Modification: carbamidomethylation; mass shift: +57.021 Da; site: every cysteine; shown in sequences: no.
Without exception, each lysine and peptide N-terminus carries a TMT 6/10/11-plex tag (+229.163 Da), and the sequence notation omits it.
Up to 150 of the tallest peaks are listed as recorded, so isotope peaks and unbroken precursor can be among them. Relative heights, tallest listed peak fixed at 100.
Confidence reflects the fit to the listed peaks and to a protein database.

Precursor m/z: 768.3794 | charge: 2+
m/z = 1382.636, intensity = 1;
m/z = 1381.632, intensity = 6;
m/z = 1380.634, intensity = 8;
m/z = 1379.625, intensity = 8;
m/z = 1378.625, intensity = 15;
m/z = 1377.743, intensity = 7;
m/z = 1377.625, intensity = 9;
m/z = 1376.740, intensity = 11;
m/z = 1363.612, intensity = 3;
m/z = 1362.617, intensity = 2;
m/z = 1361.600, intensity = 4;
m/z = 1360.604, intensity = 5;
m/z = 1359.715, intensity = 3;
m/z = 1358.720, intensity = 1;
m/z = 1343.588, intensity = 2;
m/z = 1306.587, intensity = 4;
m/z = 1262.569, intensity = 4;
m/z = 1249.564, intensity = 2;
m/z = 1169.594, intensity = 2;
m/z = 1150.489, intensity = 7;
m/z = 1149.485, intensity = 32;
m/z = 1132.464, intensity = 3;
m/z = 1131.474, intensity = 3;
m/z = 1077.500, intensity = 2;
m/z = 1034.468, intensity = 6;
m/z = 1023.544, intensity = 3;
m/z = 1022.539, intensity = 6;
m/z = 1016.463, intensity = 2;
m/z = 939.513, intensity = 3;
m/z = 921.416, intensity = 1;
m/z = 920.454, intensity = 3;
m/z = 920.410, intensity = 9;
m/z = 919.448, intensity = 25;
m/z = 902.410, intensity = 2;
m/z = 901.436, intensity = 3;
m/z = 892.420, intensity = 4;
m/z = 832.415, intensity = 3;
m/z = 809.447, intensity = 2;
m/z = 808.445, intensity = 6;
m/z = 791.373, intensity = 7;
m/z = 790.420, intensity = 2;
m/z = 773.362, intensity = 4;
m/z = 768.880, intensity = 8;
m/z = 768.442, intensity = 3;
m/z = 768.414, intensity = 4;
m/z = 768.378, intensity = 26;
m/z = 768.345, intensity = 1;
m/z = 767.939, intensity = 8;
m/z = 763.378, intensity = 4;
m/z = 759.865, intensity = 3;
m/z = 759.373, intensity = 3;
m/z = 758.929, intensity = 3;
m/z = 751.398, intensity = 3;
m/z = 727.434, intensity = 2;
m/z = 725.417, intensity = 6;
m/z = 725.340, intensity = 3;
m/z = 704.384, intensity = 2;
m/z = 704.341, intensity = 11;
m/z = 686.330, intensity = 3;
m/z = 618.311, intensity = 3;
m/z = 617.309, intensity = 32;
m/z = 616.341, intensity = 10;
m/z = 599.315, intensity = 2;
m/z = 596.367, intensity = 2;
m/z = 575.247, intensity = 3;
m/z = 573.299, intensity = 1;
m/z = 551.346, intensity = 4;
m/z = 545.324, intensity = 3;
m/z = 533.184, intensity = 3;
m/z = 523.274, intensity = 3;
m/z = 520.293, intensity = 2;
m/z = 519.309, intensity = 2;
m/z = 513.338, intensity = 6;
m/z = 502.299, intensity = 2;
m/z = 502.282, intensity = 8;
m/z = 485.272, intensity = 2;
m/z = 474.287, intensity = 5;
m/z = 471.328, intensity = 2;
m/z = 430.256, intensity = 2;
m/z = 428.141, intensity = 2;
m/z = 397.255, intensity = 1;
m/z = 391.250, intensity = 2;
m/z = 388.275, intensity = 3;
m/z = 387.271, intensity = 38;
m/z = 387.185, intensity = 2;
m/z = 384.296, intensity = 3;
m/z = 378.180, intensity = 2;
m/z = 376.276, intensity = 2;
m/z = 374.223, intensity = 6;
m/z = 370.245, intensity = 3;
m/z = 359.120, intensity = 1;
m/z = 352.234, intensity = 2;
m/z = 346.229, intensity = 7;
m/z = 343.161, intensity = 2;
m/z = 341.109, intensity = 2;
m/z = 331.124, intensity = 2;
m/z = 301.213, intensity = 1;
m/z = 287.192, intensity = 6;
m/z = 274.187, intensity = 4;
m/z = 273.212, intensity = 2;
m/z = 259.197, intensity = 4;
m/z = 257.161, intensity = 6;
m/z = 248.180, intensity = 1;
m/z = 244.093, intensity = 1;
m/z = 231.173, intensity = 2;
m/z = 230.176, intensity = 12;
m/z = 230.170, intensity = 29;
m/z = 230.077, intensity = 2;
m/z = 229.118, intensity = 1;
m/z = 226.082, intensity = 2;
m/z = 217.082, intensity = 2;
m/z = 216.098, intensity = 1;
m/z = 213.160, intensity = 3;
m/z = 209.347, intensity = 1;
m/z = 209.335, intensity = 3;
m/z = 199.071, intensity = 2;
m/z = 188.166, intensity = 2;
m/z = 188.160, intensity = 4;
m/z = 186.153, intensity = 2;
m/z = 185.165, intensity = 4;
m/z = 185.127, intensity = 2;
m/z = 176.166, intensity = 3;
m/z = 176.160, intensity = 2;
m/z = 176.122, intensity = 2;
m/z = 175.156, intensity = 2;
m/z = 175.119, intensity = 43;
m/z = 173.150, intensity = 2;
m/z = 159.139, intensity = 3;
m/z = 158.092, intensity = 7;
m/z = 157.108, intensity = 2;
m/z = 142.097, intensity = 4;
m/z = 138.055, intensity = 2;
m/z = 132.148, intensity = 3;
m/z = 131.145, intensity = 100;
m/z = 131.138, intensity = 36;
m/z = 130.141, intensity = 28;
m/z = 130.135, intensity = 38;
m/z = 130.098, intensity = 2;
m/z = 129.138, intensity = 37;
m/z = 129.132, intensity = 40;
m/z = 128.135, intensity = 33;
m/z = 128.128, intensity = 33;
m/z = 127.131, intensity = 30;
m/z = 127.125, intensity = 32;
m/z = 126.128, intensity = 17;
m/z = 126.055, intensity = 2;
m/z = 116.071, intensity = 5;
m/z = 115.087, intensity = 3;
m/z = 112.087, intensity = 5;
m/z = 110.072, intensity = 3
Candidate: GSQDSSENDLVR (0.99)
Monoisotopic mass: 1534.7426 Da; Precursor error: +1.1 ppm; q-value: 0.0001; Source protein: Villin-like protein (VILL, O15195); Taxon: Homo sapiens; Neutral mass: 1534.744 Da; Order not shown by the fragments: none
Peak identities: 175.119 y1 +R, 274.187 y2 +V, 387.271 y3 +L, 502.299 y4 +D, 616.341 y5 +N, 832.415 y7 +SE, 919.448 y8 +S, 1249.564 y11 +SQD, 287.192 b1 +G, 374.223 b2 +S, 502.282 b3 +Q, 617.309 b4 +D, 704.341 b5 +S, 791.373 b6 +S, 920.410 b7 +E, 1149.485 b9 +ND, 1262.569 b10 +L, 157.108 y1-H2O, 158.092 y1-NH3, 257.161 y2-NH3, 370.245 y3-NH3, 485.272 y4-NH3, 599.315 y5-NH3, 901.436 y8-H2O, 686.330 b5-H2O, 773.362 b6-H2O, 902.410 b7-H2O, 1131.474 b9-H2O, 1132.464 b9-NH3, 259.197 a1, 346.229 a2, 474.287 a3, 763.378 a6, 892.420 a7, 759.373 prec-H2O++, 759.865 prec-NH3++, 768.378 prec++, 185.165 LV-CO internal, 199.071 SE-H2O internal, 213.160 LV internal, 216.098 SQ internal, 217.082 SE internal, 229.118 DL internal, 230.077 ND internal, 244.093 QD internal, 331.124 SQD internal, 341.109 END-H2O internal, 343.161 NDL internal, 359.120 END internal, 112.087 imm R-NH3, 230.170 whole tag, 126.128 reporter, 127.125 reporter, 127.131 reporter, 128.128 reporter, 128.135 reporter, 129.132 reporter, 129.138 reporter, 130.135 reporter, 130.141 reporter, 131.138 reporter, 131.145 reporter, 132.148 reporter isotope, 176.122 y1 isotope, 231.173 whole tag isotope, 388.275 y3 isotope, 618.311 b4 isotope, 768.880 prec++ isotope, 920.454 y8 isotope, 921.416 b7 isotope, 1150.489 b9 isotope

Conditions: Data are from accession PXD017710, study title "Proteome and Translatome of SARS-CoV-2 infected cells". Sample species: Homo sapiens. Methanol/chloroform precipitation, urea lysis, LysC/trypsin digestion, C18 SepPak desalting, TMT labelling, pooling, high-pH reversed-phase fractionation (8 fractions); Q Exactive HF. The sample: run type: fraction series; material: cells; fraction: 1. The sample was digested using trypsin. MS/MS on Q Exactive HF, fragmentation by HCD.